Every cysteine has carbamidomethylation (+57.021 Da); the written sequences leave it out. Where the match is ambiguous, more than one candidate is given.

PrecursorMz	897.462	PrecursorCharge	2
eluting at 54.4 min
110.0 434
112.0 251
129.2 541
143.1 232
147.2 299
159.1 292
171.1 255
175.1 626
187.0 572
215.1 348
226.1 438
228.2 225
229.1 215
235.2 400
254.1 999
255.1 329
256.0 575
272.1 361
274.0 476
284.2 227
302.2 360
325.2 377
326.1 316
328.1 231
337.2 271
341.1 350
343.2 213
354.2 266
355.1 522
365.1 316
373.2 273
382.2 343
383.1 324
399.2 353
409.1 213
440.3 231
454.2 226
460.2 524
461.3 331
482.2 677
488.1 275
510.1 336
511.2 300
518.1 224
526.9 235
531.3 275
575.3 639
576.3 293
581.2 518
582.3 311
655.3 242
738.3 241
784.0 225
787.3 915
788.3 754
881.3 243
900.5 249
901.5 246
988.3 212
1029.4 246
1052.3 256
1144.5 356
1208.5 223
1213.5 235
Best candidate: [Delta:H(2)C(2)]-LNAGQAGQQLPDDATLR
Est. probability: 0.90
Modified residues: an acetaldehyde adduct on the N-terminus
Theoretical neutral mass: 1792.9068 Da
Backbone bonds with an ion: 10 of 16
Fragment annotation: a1 at 112.0, y1 at 175.1, a2 at 226.1, b2 at 254.1, b3 at 325.2, a4 at 354.2, b4-NH3 at 365.1, b4 at 382.2, y4 at 460.2, a5 at 482.2, b5 at 510.1, y5 at 575.3, y5 13C at 576.3, b6 at 581.2, a8 at 738.3, y7 at 787.3, y8 at 900.5, y11 at 1213.5

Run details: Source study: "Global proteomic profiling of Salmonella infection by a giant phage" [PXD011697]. The biological material was derived from Salmonella phage SPN3US. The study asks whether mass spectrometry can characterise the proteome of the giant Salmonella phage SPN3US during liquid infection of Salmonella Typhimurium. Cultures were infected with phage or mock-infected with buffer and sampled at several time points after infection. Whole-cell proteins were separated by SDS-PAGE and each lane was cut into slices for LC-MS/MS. Experimental condition: material: cells; medium: M9CA medium with glucose. Proteolysis was carried out with trypsin. Instrument used: Orbitrap Fusion Lumos. Expect fragment mass errors of up to 0.5 m/z.